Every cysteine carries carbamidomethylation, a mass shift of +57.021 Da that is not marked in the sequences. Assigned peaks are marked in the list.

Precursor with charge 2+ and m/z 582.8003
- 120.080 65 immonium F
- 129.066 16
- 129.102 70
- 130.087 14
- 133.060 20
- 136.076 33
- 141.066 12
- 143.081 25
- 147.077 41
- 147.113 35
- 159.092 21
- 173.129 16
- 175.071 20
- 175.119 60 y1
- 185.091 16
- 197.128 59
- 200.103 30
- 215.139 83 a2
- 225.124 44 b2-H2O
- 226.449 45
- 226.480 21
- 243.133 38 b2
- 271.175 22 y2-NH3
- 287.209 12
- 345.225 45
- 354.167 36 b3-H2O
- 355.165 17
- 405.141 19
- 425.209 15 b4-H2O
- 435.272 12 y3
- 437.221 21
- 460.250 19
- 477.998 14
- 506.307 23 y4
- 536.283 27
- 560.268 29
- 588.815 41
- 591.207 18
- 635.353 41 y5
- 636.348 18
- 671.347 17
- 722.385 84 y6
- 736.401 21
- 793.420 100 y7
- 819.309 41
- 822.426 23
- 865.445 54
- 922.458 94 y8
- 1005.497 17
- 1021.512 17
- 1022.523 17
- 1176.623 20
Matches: {"ELEASEAFIR": "near certain"}
Modified residues: none
Chemical formula: C51H81N13O18
Error: +3.3 ppm
Explained intensity: 42%
Order taken from the database: E1-L2, F8-I9

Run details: The study examines the function of DivIVA-domain proteins of Mycobacterium smegmatis, here the interaction partners of Msm5083 in lipid biogenesis. Anti-FLAG immunoprecipitates from a strain expressing 3XFLAG-tagged Msm5083 and from a control strain carrying the empty 3XFLAG vector, both grown 12 h, were compared in four biological replicates each. Conditions of this sample: organism: Mycobacterium smegmatis; material: cell lysate immunoprecipitate; treatment: anti-FLAG pull-down; time: 12 h growth. Enzymatic digestion was performed using trypsin. Mass spectrometer: orbitrap. Fragmentation method: HCD.